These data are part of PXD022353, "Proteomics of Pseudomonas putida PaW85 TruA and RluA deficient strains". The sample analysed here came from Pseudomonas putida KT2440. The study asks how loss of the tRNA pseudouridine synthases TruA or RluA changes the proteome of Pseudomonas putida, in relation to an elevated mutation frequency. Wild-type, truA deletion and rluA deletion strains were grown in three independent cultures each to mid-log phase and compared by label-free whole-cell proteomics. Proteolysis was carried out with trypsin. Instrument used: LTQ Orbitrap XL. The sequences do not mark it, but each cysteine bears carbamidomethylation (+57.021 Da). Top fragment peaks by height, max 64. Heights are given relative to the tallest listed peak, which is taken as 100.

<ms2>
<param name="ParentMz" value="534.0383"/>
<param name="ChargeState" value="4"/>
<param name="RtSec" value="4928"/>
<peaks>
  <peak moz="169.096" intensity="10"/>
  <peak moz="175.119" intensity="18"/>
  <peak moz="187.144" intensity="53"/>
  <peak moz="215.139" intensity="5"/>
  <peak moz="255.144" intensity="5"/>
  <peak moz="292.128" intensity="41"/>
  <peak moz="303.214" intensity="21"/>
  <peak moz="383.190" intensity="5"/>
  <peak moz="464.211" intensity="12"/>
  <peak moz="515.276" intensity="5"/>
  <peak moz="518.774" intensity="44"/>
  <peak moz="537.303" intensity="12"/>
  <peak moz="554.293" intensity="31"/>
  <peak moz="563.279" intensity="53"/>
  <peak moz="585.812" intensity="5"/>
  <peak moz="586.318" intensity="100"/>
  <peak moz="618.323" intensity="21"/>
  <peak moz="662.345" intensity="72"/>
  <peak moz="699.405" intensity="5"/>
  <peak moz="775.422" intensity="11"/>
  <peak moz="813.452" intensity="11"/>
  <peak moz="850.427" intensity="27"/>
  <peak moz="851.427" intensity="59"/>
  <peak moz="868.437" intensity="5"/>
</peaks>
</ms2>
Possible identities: {"KGDKAPAEAPAAQAQLPLGDGK": "90%"}
PTMs: none
Monoisotopic mass: 2132.1226 Da
Explained intensity: 44%
Bonds covered: 5 of 21
Protein match: SPOR domain-containing protein (PP_5077, Q88CV3)
Position in protein: 284-305
Taxon: Pseudomonas putida
Precursor neutral mass: 2132.124 Da
Residues whose order the peaks leave open: K1-A11, A14-Q15, P17-K22
Fragment ions: 169.096 is b2-NH3, 383.190 is internal-PLGD, 518.774 is b11++, 554.293 is b12++, 586.318 is y6, 618.323 is b13++, 699.405 is y7, 851.427 is b9-NH3